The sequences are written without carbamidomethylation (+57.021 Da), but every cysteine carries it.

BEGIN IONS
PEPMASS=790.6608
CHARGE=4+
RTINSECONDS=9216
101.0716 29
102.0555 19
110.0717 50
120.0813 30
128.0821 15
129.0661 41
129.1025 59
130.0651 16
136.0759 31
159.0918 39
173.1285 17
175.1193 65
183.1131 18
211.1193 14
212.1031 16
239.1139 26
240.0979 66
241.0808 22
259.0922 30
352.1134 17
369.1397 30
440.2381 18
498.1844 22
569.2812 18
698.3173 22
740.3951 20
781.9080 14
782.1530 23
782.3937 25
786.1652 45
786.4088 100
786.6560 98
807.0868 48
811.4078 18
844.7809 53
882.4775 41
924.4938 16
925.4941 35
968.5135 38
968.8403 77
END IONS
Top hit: QQEELLAEENQRLREQLQLLEEQHR
Confidence: 0.99
Calculated monoisotopic mass: 3158.6069 Da
Error: +2.3 ppm
Matched intensity: 75%
Source protein: Plectin (PLEC, Q15149)
Protein positions: 2719-2743
Protein's organism: Homo sapiens
Neutral mass: 3158.614 Da
Fragment matches: a(1) 101.0716; imm(E) 102.0555; imm(H) 110.0717; y(1) 175.1193; b(2)-H2O 239.1139; b(2)-NH3 240.0979; EE-H2O internal 241.0808; EE internal 259.0922; b(3)-NH3 369.1397; y(3) 440.2381; b(4)-NH3 498.1844; y(4) 569.2812; y(5) 698.3173; y(17)^3+ 740.3951; b(13)-H2O^2+ 782.3937; precursor-H2O^4+ 786.1652; precursor-NH3^4+ 786.4088; precursor-NH3^4+ 13C 786.6560; y(19)^3+ 807.0868; y(6) 811.4078; y(20)^3+ 844.7809; y(21)^3+ 882.4775; y(7) 924.4938; y(22)^3+ 925.4941; y(23)^3+ 968.5135; y(23)^3+ 13C 968.8403

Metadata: The sample originates from Homo sapiens. Sample conditions: material: peripheral blood mononuclear cells; treatment: inflammatory stimulation plus dexamethasone; extract: nuclear proteins; method: Q Exactive LC-MS/MS. Enzymatic digestion was performed using trypsin. Fragmentation: HCD.